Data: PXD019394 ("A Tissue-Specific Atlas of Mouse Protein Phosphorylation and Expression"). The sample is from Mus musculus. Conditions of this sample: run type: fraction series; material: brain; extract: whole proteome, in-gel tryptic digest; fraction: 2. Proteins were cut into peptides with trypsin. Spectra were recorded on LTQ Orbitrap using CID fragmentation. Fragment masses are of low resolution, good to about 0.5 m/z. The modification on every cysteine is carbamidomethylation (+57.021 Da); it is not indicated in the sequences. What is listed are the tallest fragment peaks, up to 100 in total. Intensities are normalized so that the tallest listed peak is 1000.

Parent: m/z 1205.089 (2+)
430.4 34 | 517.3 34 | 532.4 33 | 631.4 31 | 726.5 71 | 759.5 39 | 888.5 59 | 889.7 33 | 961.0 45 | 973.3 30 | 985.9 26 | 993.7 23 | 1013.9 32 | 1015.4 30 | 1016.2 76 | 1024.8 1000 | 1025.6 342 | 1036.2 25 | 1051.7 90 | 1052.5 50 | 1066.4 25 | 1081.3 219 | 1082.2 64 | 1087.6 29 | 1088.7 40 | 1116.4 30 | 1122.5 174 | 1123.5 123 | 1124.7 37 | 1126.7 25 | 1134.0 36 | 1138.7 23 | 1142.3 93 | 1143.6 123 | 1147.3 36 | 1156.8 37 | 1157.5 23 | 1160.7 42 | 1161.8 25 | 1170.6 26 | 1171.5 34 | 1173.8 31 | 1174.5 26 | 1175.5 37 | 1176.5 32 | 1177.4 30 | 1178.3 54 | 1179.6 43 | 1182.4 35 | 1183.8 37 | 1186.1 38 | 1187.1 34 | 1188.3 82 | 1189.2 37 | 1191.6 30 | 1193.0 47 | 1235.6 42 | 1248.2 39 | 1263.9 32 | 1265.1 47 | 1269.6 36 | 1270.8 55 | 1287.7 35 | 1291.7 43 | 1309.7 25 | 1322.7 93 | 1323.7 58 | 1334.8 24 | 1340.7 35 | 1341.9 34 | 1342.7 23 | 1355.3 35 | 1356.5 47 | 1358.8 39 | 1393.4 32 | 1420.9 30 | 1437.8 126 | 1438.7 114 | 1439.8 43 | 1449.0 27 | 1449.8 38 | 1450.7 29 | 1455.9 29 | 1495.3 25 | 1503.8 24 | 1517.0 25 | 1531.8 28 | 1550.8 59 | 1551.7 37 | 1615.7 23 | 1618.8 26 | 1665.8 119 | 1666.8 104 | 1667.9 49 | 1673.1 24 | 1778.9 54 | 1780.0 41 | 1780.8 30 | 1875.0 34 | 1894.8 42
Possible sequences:
  FTLPGDIDIDSIAYEELSPADK, firm, 99%
Modifications: none | Calculated mass: 2408.1635 Da | Matched intensity: 51% | Cleavages seen: 13 of 21 | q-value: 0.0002 | Source protein: Neuroblastoma amplified sequence (Nbas, E9Q411) | Residues the ladder does not order: F1-T2, P4-D6, E16-L17, S18-K22
Explained peaks: 517.3 = y5, 759.5 = y7, 888.5 = y8, 1051.7 = y9, 1122.5 = y10, 1235.6 = y11, 1322.7 = y12, 1437.8 = y13, 1550.8 = y14, 1665.8 = y15, 1778.9 = y16, 1024.8 = y19²⁺, 1081.3 = y20²⁺, 631.4 = b6, 1087.6 = b10, 1287.7 = b12, 1358.8 = b13, 726.5 = b7-H2O, 1269.6 = b12-H2O, 1340.7 = b13-H2O, 1503.8 = b14-H2O, 1875.0 = b17-H2O, 889.7 = y8 13C, 1052.5 = y9 13C, 1123.5 = y10 13C, 1323.7 = y12 13C, 1341.9 = b13-H2O 13C, 1438.7 = y13 13C, 1551.7 = y14 13C, 1666.8 = y15 13C